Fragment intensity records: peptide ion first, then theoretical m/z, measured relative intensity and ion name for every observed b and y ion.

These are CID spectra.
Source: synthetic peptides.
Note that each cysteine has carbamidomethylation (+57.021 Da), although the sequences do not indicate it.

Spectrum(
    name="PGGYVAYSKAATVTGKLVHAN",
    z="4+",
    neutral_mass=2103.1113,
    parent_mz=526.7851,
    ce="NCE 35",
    mz_values=np.array([204.10, 212.10, 341.16, 347.20, 369.72, 375.17, 420.24, 437.26, 440.23, 462.23, 466.27, 469.77, 474.23, 497.75, 517.94, 533.27, 544.30, 545.27, 553.31, 555.82, 577.32, 583.80, 588.66, 591.34, 631.68, 633.33, 634.35, 650.69, 655.38, 658.03, 669.69, 681.40, 683.85, 698.90, 708.34, 712.36, 738.43, 776.41, 780.43, 795.37, 815.95, 839.47, 865.48, 923.46, 938.54]),
    intensity_values=np.array([60, 20, 80, 50, 40, 80, 90, 20, 70, 20, 50, 110, 140, 20, 180, 20, 40, 180, 90, 80, 80, 130, 120, 140, 100, 40, 570, 340, 80, 260, 1000, 70, 200, 100, 140, 50, 90, 40, 100, 40, 90, 70, 20, 20, 30]),
    label=["y2", "b3", "y3", "y10+++", "y7++", "b4", "y8++", "y13+++", "y4", "b9++", "y14+++", "y9++", "b5", "b10++", "b16+++", "b11++", "y16+++", "b6", "y5", "y11++", "y17+++", "b12++", "b18+++", "y12++", "y18+++", "b13++", "b19+++", "y19+++", "y13++", "b20+++", "y20+++", "y6", "b14++", "y14++", "b7", "b15++", "y7", "b16++", "y15++", "b8", "y16++", "y8", "y17++", "b9", "y9"]
)

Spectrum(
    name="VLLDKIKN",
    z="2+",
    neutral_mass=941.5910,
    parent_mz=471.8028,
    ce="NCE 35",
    mz_values=np.array([213.16, 261.16, 326.24, 341.73, 365.73, 374.24, 405.78, 422.27, 441.27, 502.33, 569.37, 617.36, 682.45, 730.45, 810.54, 843.53]),
    intensity_values=np.array([370, 50, 50, 20, 310, 40, 80, 330, 70, 100, 40, 270, 140, 1000, 170, 40]),
    label=["b2", "y2", "b3", "b6++", "y6++", "y3", "b7++", "y7++", "b4", "y4", "b5", "y5", "b6", "y6", "b7", "y7"]
)

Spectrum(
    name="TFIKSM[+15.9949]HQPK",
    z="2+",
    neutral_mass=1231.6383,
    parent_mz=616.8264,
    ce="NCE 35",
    mz_values=np.array([244.17, 249.12, 362.21, 372.22, 431.22, 436.23, 490.30, 492.77, 495.25, 509.28, 543.77, 566.30, 577.33, 656.32, 724.37, 743.35, 861.43, 871.45, 984.53, 989.49]),
    intensity_values=np.array([522, 348, 217, 130, 87, 261, 43, 1000, 130, 478, 130, 130, 261, 130, 87, 870, 261, 391, 261, 739]),
    label=["y2", "b2", "b3", "y3", "b7++", "y7++", "b4", "y8++", "b8++", "y4", "b9++", "y9++", "b5", "y5", "b6", "y6", "b7", "y7", "y8", "b8"]
)

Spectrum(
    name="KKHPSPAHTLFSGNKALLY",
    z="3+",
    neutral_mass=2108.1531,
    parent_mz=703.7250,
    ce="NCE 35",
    mz_values=np.array([257.20, 295.17, 338.20, 373.72, 394.26, 408.25, 433.24, 442.25, 492.77, 506.78, 549.31, 563.32, 578.34, 607.38, 613.84, 622.85, 666.36, 675.39, 682.37, 694.88, 721.42, 746.43, 751.90, 778.45, 815.94, 851.46, 858.46, 865.48, 883.49, 908.00, 926.99, 964.55, 984.54, 991.04, 1012.55, 1097.62, 1125.63, 1226.68]),
    intensity_values=np.array([74, 148, 37, 19, 74, 37, 37, 111, 93, 19, 389, 111, 56, 93, 796, 556, 167, 111, 148, 296, 37, 56, 74, 148, 56, 185, 296, 185, 56, 1000, 463, 907, 19, 130, 185, 37, 56, 56]),
    label=["b2", "y2", "b6++", "b7++", "b3", "y3", "y8++", "b8++", "b9++", "y9++", "b10++", "y10++", "b5", "y5", "y11++", "b11++", "b12++", "b6", "y12++", "b13++", "y6", "b7", "b14++", "y7", "b15++", "b16++", "y16++", "y8", "b8", "b17++", "y17++", "b18++", "b9", "y18++", "y9", "b10", "y10", "y11"]
)

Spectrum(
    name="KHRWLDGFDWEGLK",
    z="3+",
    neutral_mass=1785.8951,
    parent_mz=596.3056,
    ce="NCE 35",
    mz_values=np.array([317.22, 361.22, 418.73, 446.26, 447.24, 520.77, 533.75, 578.29, 590.29, 632.34, 683.33, 735.85, 747.37, 761.38, 764.36, 820.90, 829.91, 894.44, 951.46, 1066.48]),
    intensity_values=np.array([50, 20, 150, 10, 20, 40, 10, 150, 330, 80, 20, 70, 50, 80, 40, 130, 1000, 20, 130, 30]),
    label=["y3", "b5++", "b6++", "y4", "b7++", "b8++", "y9++", "b9++", "y10++", "y5", "y11++", "b11++", "y6", "y12++", "b12++", "b13++", "y13++", "y7", "y8", "y9"]
)

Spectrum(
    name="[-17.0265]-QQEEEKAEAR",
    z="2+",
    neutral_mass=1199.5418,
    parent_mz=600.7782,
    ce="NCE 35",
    mz_values=np.array([175.12, 240.10, 246.16, 287.67, 352.19, 369.14, 375.20, 416.71, 446.24, 481.23, 498.18, 545.26, 574.33, 627.23, 703.37, 755.32, 826.36, 832.42, 955.40, 961.46, 1026.44]),
    intensity_values=np.array([50, 340, 1000, 20, 200, 260, 380, 70, 870, 180, 180, 20, 830, 80, 680, 20, 150, 200, 590, 90, 50]),
    label=["y1", "b2", "y2", "y5++", "y6++", "b3", "y3", "y7++", "y4", "y8++", "b4", "y9++", "y5", "b5", "y6", "b6", "b7", "y7", "b8", "y8", "b9"]
)

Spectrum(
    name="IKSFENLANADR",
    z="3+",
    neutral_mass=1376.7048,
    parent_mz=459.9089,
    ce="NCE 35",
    mz_values=np.array([175.12, 238.65, 242.19, 273.64, 290.15, 303.17, 329.22, 330.18, 360.19, 361.18, 387.20, 416.73, 451.72, 452.25, 475.23, 476.29, 509.27, 525.25, 544.79, 546.26, 568.77, 602.30, 605.33, 632.82, 659.35, 719.37, 773.39, 832.46, 903.49]),
    intensity_values=np.array([50, 50, 50, 90, 70, 20, 30, 50, 40, 180, 80, 490, 190, 250, 1000, 240, 100, 10, 120, 550, 90, 30, 70, 70, 40, 100, 30, 100, 40]),
    label=["y1", "b4++", "b2", "y5++", "y2", "b5++", "b3", "y6++", "b6++", "y3", "y7++", "b7++", "y8++", "b8++", "y4", "b4", "b9++", "y9++", "b10++", "y5", "y10++", "b11++", "b5", "y11++", "y6", "b6", "y7", "b7", "b8"]
)